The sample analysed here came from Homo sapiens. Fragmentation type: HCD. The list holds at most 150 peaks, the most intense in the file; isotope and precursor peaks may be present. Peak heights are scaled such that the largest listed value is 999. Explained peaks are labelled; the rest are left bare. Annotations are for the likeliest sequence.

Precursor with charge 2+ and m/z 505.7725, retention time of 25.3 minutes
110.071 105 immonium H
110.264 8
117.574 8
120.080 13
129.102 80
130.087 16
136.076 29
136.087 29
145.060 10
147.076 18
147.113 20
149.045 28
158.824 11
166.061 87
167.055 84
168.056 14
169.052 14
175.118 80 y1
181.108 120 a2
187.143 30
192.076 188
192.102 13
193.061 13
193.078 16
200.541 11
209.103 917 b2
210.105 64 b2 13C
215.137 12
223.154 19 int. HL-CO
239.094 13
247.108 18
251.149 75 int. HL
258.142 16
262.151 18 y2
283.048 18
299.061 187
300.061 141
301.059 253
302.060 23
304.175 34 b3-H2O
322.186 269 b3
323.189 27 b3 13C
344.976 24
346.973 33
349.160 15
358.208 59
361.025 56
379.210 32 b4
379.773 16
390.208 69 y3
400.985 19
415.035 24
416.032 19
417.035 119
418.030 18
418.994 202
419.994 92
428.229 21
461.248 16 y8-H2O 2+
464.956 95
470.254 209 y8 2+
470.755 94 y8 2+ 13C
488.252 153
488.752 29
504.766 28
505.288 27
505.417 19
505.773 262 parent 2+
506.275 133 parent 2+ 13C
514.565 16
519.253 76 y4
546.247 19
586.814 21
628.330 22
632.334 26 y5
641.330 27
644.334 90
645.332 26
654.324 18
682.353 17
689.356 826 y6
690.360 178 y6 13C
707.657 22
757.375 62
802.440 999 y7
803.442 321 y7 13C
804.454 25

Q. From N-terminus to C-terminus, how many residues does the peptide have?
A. A total of 9 residues.

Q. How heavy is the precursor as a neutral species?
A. Mass (neutral) 1009.530 Da, computed as (m/z − 1.00728) × 2.

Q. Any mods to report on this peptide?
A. None to report.

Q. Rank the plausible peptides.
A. {"AHLGIEQSR": "99%"}

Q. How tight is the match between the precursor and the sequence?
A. By calculation the m/z is 505.7725, which means an error of 0.0 ppm.

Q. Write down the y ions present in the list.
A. y1, y2, y3, y4, y5, y6, y7 and y8.

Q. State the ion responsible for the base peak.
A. m/z 802.440 is y7: the last 7 residues (LGIEQSR), charge 1+.